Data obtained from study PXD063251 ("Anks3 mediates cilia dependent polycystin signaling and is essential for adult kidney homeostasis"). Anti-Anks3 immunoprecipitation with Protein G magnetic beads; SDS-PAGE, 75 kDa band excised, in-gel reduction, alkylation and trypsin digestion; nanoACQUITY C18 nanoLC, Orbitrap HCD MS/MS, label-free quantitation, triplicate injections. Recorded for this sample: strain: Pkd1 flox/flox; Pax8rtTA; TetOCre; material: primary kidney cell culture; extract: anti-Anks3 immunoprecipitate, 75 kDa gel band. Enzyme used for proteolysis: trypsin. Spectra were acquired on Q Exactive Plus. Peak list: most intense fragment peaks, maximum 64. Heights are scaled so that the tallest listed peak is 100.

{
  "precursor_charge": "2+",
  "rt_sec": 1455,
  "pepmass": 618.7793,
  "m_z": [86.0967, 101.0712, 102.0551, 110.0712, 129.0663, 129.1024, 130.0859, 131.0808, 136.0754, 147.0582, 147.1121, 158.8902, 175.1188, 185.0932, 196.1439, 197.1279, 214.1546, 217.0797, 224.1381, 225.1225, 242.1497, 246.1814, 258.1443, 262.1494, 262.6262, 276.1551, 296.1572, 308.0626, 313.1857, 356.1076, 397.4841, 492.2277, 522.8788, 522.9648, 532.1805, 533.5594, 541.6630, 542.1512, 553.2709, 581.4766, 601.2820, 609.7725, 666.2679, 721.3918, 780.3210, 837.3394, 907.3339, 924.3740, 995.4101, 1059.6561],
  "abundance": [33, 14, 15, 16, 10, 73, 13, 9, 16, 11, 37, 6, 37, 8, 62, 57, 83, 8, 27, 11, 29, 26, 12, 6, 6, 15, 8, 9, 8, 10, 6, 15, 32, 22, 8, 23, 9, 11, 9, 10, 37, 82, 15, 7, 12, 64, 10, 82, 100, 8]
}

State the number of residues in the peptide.
11 residues.

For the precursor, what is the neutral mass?
1235.544 Da. Working: subtract the proton mass 1.00728 from the m/z, then multiply by 2.

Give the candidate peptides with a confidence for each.
QLASGNC[Propionamide]SEEK
Chance of being right: 90%

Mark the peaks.
y1 +K (147.1121), y2 +E (276.1551), y4 +SE (492.2277), y5 +C[Propionamide] (666.2679), y6 +N (780.3210), y7 +G (837.3394), y8 +S (924.3740), y9 +A (995.4101), b2 +QL (242.1497), b3 +A (313.1857), y1-H2O (129.1024), y1-NH3 (130.0859), y2-H2O (258.1443), y8-NH3 (907.3339), b2-H2O (224.1381), b2-NH3 (225.1225), b3-NH3 (296.1572), b6-H2O (553.2709), a1 (101.0712), a2 (214.1546), precursor-H2O^2+ (609.7725), int. SE (217.0797), imm L/I (86.0967), imm E (102.0551)

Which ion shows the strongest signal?
m/z 995.4101 is y9: the last 9 residues (ASGNCSEEK), charge 1+.